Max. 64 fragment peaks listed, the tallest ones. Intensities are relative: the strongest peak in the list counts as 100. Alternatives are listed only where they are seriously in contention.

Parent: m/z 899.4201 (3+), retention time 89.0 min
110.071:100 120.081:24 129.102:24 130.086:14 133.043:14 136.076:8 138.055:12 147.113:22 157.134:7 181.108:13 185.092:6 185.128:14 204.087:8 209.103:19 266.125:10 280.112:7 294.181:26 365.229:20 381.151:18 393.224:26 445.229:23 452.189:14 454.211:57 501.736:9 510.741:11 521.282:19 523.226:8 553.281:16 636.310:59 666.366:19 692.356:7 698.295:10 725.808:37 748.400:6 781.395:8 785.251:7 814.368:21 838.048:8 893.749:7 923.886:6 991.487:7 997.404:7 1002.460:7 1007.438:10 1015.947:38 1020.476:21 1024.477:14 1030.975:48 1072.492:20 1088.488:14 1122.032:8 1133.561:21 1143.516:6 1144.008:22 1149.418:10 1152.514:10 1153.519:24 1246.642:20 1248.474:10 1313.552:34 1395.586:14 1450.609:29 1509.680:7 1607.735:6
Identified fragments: 147.113 y1 +K, 294.181 y2 +F, 454.211 y3 +C[Carbamidomethyl], 553.281 y4 +V, 666.366 y5 +L, 781.395 y6 +D, 1024.477 y8 +NE, 1153.519 y9 +E, 1313.552 y10 +C[Carbamidomethyl], 1450.609 y11 +H, 725.808 y11^2, 1030.975 y17^2, 1088.488 y18^2 +D, 1152.514 y19^2 +Q, 814.368 y20^3 +H, 838.048 y21^3 +A, 185.128 b2 +IA, 393.224 b4 +AH, 521.282 b5 +Q, 636.310 b6 +D, 1020.476 b10, 510.741 b10^2, 1133.561 b11 +L, 1246.642 b12 +L, 692.356 b13^2 +H, 1015.947 b18^2, 1072.492 b19^2 +L, 1122.032 b20^2 +V, 129.102 y1-H2O, 130.086 y1-NH3, 1143.516 y19-H2O^2, 1144.008 y19-NH3^2, 1002.460 b10-H2O, 501.736 b10-H2O^2, 157.134 a2, 365.229 a4, 893.749 precursor-NH3^3, 181.108 internal AH-CO, 209.103 internal AH, 266.125 internal HQ, 381.151 internal HQD, 452.189 internal AHQD, 110.071 imm H, 120.081 imm F, 133.043 imm C(cam)
Top candidate: IAAHQDPGTELLHC[Carbamidomethyl]ENEDLVC[Carbamidomethyl]FK [high, 99%]
Calculated monoisotopic mass: 2695.2370 Da
Mass error: +0.5 ppm
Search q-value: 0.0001
Protein: Adenosine 5'-monophosphoramidase HINT3 (HINT3, Q2YDJ4)
Protein positions: 53-75
Taxon: Bos taurus
Observed mass: 2695.238 Da

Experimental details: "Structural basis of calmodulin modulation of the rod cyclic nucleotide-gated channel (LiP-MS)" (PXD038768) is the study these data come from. Organism of origin: Bos taurus. Conditions of this sample: material: rod outer segment membranes. Proteolysis: trypsin. The peptide ions were fragmented by HCD; the mass spectrometer was Orbitrap Exploris 480.